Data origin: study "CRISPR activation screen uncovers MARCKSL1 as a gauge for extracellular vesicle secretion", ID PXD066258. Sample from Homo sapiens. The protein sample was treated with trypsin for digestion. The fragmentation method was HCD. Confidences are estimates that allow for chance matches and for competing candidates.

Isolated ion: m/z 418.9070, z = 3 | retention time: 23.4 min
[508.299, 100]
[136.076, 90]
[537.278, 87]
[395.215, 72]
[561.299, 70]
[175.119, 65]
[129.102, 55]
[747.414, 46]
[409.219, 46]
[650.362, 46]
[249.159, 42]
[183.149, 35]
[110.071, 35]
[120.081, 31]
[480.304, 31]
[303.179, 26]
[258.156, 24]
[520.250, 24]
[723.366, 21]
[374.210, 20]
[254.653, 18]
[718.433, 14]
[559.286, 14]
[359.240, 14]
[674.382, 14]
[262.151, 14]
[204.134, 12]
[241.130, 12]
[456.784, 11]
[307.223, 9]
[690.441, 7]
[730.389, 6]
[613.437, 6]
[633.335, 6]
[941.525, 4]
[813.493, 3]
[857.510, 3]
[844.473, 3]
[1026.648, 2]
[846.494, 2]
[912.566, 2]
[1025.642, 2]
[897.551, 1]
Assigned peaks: y1 +R at 175.12; y2 +S at 262.15; y3 +F at 409.22; y4 +Q at 537.28; y5 +L at 650.36; y6 +P at 747.41; y6++ at 374.21; b2 +TR at 258.16; b3 +H at 395.22; b4 +L at 508.30; b4++ at 254.65; b5++ +P at 303.18; b6 +L at 718.43; b7 +Q at 846.49; y4-NH3 at 520.25; y5-NH3 at 633.34; y6-NH3 at 730.39; b2-NH3 at 241.13; a4 at 480.30; a6 at 690.44; H immonium at 110.07; F immonium at 120.08
What it could be: {"TRHLPLQFSR": "99%"}
Formula: C56H91N19O14 | Calculated mass: 1253.6993 Da | Mass error: -0.1 ppm | Matched intensity: 64% | Backbone bonds with an ion: 8 of 9 | Taxon: Homo sapiens | Observed mass: 1253.699 Da | Order not fixed by the main ion series: T1-R2